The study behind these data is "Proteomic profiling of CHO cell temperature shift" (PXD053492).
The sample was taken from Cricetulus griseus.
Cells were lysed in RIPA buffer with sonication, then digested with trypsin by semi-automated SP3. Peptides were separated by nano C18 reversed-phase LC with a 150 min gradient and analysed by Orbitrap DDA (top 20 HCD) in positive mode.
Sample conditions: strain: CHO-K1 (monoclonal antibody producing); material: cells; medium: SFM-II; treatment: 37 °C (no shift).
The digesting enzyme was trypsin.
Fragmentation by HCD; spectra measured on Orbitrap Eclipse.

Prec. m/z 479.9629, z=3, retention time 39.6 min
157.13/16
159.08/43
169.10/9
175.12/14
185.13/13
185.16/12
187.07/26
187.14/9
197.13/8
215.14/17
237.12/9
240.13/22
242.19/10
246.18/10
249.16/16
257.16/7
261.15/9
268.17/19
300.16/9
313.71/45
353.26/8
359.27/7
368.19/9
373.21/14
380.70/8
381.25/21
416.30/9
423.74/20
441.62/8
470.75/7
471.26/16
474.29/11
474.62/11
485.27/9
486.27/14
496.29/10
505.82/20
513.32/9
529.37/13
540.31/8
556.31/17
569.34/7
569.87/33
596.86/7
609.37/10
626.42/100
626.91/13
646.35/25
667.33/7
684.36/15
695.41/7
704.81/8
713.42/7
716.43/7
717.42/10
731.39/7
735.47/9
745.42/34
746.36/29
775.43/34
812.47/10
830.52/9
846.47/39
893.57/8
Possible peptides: {"DALKGAQKPAVLVK": "99%"}
Modifications: none; Theoretical neutral mass: 1436.8715 Da; Protein match: Dihydroorotate dehydrogenase (quinone), mitochondrial (Dhodh, G3HAH3); Organism: Cricetulus griseus; Measured neutral mass: 1436.867 Da
Fragment assignments:
y2 +VK 246.18
y3 +L 359.27
y5 +AV 529.37
y6 +P 626.42
y6++ 313.71
y10++ 505.82
y11++ +K 569.87
y13+++ +AL 441.62
b2 +DA 187.07
b3 +L 300.16
b5 +KG 485.27
b6 +A 556.31
b7 +Q 684.36
b8 +K 812.47
b11++ +PAV 540.31
b12++ +L 596.86
b7-NH3 667.33
a2 159.08
parent-NH3+++ 474.29
int. KGA 257.16
int. PAV 268.17
int. PAVL 381.25
parent-NH3+++ isotope 474.62